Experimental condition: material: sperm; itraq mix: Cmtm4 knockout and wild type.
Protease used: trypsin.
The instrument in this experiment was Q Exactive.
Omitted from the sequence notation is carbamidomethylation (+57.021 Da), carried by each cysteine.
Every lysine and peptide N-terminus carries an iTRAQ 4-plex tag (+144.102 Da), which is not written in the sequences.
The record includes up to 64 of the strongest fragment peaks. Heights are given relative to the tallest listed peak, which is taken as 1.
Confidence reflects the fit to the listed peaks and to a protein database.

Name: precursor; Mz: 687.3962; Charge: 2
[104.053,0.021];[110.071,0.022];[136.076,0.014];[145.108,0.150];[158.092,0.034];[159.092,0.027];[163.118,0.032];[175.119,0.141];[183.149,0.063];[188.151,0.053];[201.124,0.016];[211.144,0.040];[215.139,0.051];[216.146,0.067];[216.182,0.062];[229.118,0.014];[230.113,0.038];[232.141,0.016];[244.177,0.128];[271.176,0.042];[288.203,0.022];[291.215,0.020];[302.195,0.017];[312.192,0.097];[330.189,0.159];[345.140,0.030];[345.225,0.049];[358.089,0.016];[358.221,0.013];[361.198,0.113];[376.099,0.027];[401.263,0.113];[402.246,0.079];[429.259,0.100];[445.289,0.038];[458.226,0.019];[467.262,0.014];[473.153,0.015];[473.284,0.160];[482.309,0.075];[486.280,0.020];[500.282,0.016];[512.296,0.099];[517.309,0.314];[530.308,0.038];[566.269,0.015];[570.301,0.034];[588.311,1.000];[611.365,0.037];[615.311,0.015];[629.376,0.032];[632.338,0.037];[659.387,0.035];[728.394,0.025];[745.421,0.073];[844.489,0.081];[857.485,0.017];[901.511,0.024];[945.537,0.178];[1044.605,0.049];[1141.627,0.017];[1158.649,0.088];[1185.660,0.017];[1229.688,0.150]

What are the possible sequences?
ANVTVLDTQIR
Conf.: 0.99

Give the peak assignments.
{"cleaved tag": 145.108, "y1-NH3": 158.092, "y1": 175.119, "a1": 188.151, "int. VT": 201.124, "b1": 216.146, "int. LD": 229.118, "int. TQ": 230.113, "y2-NH3": 271.176, "y2": 288.203, "a2": 302.195, "b2": 330.189, "int. DTQ": 345.140, "a3": 401.263, "b3": 429.259, "int. LDTQ": 458.226, "y4-NH3": 500.282, "b4-H2O": 512.296, "y4": 517.309, "b4": 530.308, "b5-H2O": 611.365, "y5-NH3": 615.311, "b5": 629.376, "y5": 632.338, "y6-NH3": 728.394, "y6": 745.421, "y7": 844.489, "b7": 857.485, "y8": 945.537, "y9": 1044.605, "y10-NH3": 1141.627, "y10": 1158.649}

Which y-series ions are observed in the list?
y1, y2, y4, y5, y6, y7, y8, y9 and y10.

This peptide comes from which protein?
Myoferlin (Myof, Q69ZN7), residues 700 to 710.

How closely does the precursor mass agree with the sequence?
Using the theoretical m/z of 687.3971, one obtains an error of -1.3 ppm.

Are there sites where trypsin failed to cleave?
Zero missed sites.